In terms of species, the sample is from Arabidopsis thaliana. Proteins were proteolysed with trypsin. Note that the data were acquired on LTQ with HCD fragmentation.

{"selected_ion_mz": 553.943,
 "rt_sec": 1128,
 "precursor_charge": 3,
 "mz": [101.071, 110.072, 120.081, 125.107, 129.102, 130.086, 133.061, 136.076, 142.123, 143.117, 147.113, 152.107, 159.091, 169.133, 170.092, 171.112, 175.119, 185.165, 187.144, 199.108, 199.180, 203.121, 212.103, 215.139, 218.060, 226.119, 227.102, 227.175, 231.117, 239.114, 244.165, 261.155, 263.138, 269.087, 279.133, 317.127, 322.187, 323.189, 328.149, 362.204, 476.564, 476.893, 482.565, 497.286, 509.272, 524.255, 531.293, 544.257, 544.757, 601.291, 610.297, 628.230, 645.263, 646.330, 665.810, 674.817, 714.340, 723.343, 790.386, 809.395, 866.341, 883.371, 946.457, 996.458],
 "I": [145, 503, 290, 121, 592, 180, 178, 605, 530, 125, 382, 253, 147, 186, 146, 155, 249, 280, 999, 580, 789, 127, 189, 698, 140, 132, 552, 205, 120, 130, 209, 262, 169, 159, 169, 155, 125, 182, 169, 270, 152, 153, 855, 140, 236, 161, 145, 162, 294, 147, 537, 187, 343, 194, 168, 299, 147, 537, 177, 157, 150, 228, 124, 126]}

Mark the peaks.
147.113: y1 | 261.155: y2 | 362.204: y3 | 509.272: y4 | 646.330: y5 | 809.395: y6 | 946.457: y7 | 524.255: y8 2+ | 610.297: y10 2+ | 674.817: y11 2+ | 723.343: y12 2+ | 482.565: y12 3+ | 215.139: b2 | 129.102: y1-H2O | 130.086: y1-NH3 | 601.291: y10-H2O 2+ | 665.810: y11-H2O 2+ | 714.340: y12-H2O 2+ | 187.144: a2 | 328.149: int. TPE | 110.072: immonium H | 120.081: immonium F | 136.076: immonium Y

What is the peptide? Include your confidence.
LTPETATHYHFTNK
How sure: 0.99